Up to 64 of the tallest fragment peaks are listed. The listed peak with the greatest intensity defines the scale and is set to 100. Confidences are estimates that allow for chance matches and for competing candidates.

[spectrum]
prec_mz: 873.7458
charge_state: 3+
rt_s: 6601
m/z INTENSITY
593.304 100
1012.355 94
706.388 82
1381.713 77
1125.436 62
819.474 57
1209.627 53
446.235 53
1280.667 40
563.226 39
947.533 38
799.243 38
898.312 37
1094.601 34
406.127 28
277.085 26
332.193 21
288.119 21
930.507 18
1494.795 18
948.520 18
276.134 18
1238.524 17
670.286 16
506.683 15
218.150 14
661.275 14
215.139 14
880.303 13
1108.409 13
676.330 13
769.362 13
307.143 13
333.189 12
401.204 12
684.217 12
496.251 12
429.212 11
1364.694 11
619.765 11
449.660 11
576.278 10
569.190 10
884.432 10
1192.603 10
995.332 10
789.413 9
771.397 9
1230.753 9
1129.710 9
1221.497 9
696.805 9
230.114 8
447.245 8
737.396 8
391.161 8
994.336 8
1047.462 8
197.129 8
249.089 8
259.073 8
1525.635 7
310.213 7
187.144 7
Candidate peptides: {"M(ox)EEYDDVNLLTADFQLLFNNAK": "very strong, 99%"}
Modifications: oxidation on M1
Calculated monoisotopic mass: 2618.2210 Da
Precursor error: -2.1 ppm
Cleavages seen: 19 of 21
Neutral mass: 2618.216 Da
What each peak is: 218.150 [y_2 +AK], 332.193 [y_3 +N], 446.235 [y_4 +N], 593.304 [y_5 +F], 706.388 [y_6 +L], 819.474 [y_7 +L], 947.533 [y_8 +Q], 1094.601 [y_9 +F], 1209.627 [y_10 +D], 1280.667 [y_11 +A], 1381.713 [y_12 +T], 1494.795 [y_13 +L], 277.085 [b_2 +M(ox)E], 406.127 [b_3 +E], 569.190 [b_4 +Y], 684.217 [b_5 +D], 799.243 [b_6 +D], 898.312 [b_7 +V], 1012.355 [b_8 +N], 1125.436 [b_9 +L], 1238.524 [b_10 +L], 1525.635 [b_13 +TAD], 429.212 [y_4-NH3], 576.278 [y_5-NH3], 930.507 [y_8-NH3], 1192.603 [y_10-NH3], 1364.694 [y_12-NH3], 259.073 [b_2-H2O], 880.303 [b_7-H2O], 994.336 [b_8-H2O], 995.332 [b_8-NH3], 1108.409 [b_9-NH3], 1221.497 [b_10-NH3], 249.089 [a_2], 187.144 [int(LT-CO)], 197.129 [int(LT-H2O)], 215.139 [int(LT)], 276.134 [int(FQ)], 288.119 [int(TAD)], 391.161 [int(DFQ)], 401.204 [int(LTAD)]

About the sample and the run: Source species: Homo sapiens. Experimental condition: strain: U2OS; treatment: untreated; time: 0 h; extract: His10-SUMO-2 conjugate purification (denaturing). The proteins underwent trypsin digestion. The fragmentation method was HCD.